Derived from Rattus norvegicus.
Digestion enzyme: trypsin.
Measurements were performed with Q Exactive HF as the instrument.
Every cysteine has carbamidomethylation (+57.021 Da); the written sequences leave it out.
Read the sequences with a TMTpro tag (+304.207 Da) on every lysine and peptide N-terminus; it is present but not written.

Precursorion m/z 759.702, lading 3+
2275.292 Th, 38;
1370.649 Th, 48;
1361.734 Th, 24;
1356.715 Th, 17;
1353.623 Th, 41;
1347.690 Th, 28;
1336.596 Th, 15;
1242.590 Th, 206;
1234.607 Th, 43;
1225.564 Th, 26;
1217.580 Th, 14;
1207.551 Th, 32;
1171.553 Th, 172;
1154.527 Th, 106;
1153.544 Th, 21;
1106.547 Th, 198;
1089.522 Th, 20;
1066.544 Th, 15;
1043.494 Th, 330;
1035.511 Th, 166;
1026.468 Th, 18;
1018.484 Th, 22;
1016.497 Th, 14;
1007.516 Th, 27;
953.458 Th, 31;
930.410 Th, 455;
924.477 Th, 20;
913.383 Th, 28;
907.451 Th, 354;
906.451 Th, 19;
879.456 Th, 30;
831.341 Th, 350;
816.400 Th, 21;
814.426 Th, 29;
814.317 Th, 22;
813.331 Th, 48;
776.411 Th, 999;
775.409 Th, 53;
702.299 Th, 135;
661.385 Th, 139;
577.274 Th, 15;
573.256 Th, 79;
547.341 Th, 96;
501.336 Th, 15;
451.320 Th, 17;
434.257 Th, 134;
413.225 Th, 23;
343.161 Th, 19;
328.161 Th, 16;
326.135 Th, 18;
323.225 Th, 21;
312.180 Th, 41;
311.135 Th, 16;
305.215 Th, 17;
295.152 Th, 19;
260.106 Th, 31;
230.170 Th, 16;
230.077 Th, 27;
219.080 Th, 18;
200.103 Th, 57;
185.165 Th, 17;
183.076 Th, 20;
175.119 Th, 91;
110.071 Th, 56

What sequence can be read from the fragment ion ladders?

The neutral mass of the precursor (m/z 759.702, 3+) is 2276.084 Da.

y fragments, read from the C-terminus, starting with one water and one proton (19.018):
y1 175.119: +156.101 = R
y2 312.180: +137.061 = H
y3 413.225: +101.045 = T
y4 573.256: +160.031 = C(+57.02)
y5 702.299: +129.043 = E
y6 831.341: +129.042 = E
y7 930.410: +99.069 = V
y8 1043.494: +113.084 = L/I
y9 1171.553: +128.059 = Q
y10 1242.590: +71.037 = A
y11 1370.649: +128.059 = Q
Intact peptide (MH+) less the final y ion: 906.44 = a gap, not read here

From a start of one proton (1.007), the b ions read from the N-terminal end:
b1 434.257: +433.250 = E with the terminal +304.21
b2 547.341: +113.084 = L/I
b3 661.385: +114.044 = N
b4 776.411: +115.026 = D
b5 907.451: +131.040 = M
b6 1035.511: +128.060 = Q
b7 1106.547: +71.036 = A
b8 1234.607: +128.060 = Q
b9 1347.690: +113.083 = L/I

The spectrum is assigned to ELNDMQAQLVEECTHR, calculated mass 2276.085 Da. The steps do not tell L from I, so the letters chosen there are not shown by the ladders.

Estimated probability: 99%
Peak labels: 776.411 [b4] | 930.410 [y7] | 907.451 [b5] | 831.341 [y6] | 1043.494 [y8] | 1242.590 [y10] | 1106.547 [b7] | 1171.553 [y9] | 1035.511 [b6] | 661.385 [b3] | 702.299 [y5] | 434.257 [b1] | 1154.527 [y9-NH3] | 547.341 [b2] | 175.119 [y1] | 573.256 [y4] | 200.103 [internal QA] | 110.071 [imm(H)] | 1370.649 [y11] | 813.331 [y6-H2O] | 1234.607 [b8] | 312.180 [y2] | 1353.623 [y11-NH3] | 260.106 [internal MQ] | 879.456 [a5] | 1347.690 [b9] | 913.383 [y7-NH3] | 230.077 [internal ND] | 1007.516 [a6] | 1225.564 [y10-NH3] | 413.225 [y3] | 1018.484 [b6-NH3] | 814.317 [y6-NH3] | 1153.544 [y9-H2O] | 1089.522 [b7-NH3] | 343.161 [internal LND] | 295.152 [y2-NH3] | 1026.468 [y8-NH3] | 305.215 [whole tag] | 328.161 [internal QAQ] | 577.274 [y9-H2O++] | 1217.580 [b8-NH3]